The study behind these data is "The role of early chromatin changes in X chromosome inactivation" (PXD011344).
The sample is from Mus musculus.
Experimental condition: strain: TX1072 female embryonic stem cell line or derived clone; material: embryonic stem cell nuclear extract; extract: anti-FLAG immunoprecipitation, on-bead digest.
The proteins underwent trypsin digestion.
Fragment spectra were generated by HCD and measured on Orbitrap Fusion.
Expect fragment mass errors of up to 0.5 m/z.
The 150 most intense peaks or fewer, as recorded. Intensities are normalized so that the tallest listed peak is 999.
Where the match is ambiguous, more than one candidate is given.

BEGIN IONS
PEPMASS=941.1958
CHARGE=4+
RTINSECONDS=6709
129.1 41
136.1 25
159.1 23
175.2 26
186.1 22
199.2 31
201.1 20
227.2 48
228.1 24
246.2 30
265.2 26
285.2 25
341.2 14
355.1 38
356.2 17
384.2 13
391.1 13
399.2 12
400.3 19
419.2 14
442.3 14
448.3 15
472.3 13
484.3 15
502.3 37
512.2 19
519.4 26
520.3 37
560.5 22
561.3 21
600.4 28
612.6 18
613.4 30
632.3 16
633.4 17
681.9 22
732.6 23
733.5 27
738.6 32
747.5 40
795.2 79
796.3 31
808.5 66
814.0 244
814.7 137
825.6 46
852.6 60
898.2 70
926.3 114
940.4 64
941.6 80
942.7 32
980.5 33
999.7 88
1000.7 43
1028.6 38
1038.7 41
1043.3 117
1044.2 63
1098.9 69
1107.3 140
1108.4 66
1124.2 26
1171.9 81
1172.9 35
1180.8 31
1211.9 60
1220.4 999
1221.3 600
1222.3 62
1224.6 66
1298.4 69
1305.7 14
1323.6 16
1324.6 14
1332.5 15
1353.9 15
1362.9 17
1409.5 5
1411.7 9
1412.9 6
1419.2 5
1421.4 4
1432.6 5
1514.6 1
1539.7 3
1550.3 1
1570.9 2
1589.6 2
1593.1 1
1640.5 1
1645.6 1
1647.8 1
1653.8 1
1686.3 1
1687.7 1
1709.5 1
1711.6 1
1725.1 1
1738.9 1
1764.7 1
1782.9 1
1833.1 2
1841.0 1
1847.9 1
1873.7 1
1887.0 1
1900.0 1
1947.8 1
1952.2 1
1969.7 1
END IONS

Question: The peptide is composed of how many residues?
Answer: Residue count: 33.

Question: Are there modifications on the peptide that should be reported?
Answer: Nope.

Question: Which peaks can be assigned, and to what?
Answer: 175.2 -> y1; 246.2 -> y2; 600.4 -> y5; 560.5 -> y9^2; 681.9 -> y11^2; 795.2 -> y13^2; 852.6 -> y14^2; 926.3 -> y15^2; 999.7 -> y16^2; 1043.3 -> y17^2; 1107.3 -> y18^2; 1171.9 -> y19^2; 1220.4 -> y20^2; 814.0 -> y20^3; 1298.4 -> y22^2; 825.6 -> b8; 1224.6 -> b12; 265.2 -> a2; 136.1 -> Y immonium

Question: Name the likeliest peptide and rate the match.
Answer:
1. EYGSTSSIDVQGVPEQSFFDILNEFRSEQPEAR 99%

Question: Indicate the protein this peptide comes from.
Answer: Signal-induced proliferation-associated 1-like protein 3 (Sipa1l3, G3X9J0), residues 195 to 227.